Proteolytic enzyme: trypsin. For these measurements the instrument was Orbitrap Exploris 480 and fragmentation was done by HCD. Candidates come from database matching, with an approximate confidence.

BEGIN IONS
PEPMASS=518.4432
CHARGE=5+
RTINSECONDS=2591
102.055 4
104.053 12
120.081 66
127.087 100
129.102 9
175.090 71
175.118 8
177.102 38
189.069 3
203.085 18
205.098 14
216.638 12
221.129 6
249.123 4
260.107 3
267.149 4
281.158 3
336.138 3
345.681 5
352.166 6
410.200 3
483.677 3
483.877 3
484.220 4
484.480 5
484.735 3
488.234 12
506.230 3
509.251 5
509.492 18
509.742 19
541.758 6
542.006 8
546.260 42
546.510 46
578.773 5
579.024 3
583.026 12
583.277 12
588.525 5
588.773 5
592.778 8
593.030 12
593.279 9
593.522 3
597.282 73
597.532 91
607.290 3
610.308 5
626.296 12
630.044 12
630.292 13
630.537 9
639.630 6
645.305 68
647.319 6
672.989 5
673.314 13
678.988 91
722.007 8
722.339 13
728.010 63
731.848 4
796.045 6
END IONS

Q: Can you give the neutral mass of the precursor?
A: The neutral mass is 2587.180 Da, from (m/z − 1.00728) × 5.

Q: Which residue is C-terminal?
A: R, that is, arginine.

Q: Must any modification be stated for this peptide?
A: No reportable modification.

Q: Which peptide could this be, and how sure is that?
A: AMGFFTGGNKDQTREEEEETRR 99%

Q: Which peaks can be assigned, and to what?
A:
- 678.988: y17^3
- 175.090: a2
- 645.305: y16^3
- 120.081: imm F
- 728.010: y18^3
- 177.102: internal-GF-CO
- 203.085: b2
- 205.098: internal-GF
- 216.638: y3^2
- 104.053: imm M
- 488.234: y11^3
- 626.296: y15^3
- 175.118: y1
- 352.166: internal-GFF
- 796.045: y20^3
- 221.129: internal-FT-CO
- 345.681: y5^2
- 249.123: internal-FT
- 102.055: imm E
- 731.848: y11^2
- 189.069: internal-MG
- 281.158: y4^2
- 260.107: b3
- 607.290: y14^3
- 336.138: internal-MGF
- 410.200: y6^2

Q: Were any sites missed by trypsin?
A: The chain stayed uncut after K10, R14 and R21, which makes 3.